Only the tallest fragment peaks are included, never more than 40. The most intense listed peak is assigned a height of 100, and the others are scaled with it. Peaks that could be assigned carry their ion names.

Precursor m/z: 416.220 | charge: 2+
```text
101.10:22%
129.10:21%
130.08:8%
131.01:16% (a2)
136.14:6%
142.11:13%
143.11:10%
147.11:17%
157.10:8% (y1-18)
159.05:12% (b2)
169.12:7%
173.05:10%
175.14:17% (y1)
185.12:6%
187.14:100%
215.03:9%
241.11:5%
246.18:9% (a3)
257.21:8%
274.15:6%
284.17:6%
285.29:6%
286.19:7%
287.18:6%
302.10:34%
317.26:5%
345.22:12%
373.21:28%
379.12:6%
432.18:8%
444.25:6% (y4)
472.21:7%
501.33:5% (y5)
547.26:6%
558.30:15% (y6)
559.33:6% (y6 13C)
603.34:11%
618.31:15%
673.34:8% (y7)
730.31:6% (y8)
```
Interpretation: TGN[Deamidated]GGGLVR, 0.98
Elemental formula: C33H58N12O13 | Theoretical neutral mass: 830.4246 Da | Explained intensity: 21% | Residues whose order the peaks leave open: G6-V8

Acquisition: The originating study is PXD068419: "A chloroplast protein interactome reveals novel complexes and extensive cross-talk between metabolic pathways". Source organism: Chlamydomonas reinhardtii. Conditions of this sample: material: cells; genotype: expressing Venus-3xFLAG-tagged chloroplast protein; treatment: anti-FLAG affinity purification; medium: TP medium, air bubbling, 150 umol photons m-2 s-1 light; extract: FLAG pull-down eluate, in-gel tryptic digest. Digestion protease: trypsin. The mass spectrometer was Orbitrap Fusion Lumos. Expect fragment mass errors of up to 0.5 m/z.